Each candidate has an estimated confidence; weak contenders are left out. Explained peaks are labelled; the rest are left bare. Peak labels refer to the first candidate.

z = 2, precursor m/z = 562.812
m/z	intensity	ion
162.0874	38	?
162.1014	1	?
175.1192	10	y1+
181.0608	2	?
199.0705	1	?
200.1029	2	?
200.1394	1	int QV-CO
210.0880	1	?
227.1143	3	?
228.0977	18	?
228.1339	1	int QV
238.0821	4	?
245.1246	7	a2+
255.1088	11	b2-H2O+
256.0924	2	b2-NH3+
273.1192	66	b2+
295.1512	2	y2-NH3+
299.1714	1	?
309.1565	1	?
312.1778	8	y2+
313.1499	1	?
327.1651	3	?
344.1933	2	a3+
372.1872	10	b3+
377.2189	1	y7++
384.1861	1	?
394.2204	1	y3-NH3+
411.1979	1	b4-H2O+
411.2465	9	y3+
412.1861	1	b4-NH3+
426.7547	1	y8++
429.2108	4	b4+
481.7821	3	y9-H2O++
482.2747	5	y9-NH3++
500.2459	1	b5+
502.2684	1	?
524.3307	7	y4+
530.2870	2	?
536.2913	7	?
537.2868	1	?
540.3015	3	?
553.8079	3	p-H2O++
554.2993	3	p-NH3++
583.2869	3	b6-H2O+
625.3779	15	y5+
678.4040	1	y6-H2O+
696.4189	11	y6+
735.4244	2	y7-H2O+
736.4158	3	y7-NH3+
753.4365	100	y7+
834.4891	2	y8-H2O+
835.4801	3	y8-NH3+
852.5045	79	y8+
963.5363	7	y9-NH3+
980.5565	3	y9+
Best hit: (+57.02)-SQVGATIVHR
Confidence in the match: fairly high, 85%
Could also be: another sequence or form (very low, 15%)
Modifications: carbamidomethylation on the N-terminus
Intensity explained: 81%
Bonds covered: 9 of 9
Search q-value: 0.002
Organism: Aquifex aeolicus
Measured neutral mass: 1123.609 Da
Order not fixed by the main ion series: none

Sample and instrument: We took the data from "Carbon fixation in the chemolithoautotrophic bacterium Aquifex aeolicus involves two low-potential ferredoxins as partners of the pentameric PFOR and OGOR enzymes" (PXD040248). Biological source: Aquifex aeolicus. Sample details: strain: VF5; material: cells; medium: SME mineral medium with H2/CO2 and thiosulfate; time: late exponential phase; extract: soluble fraction. Proteins were cut into peptides with trypsin. The mass spectrometer used was Q Exactive, with HCD as the fragmentation method.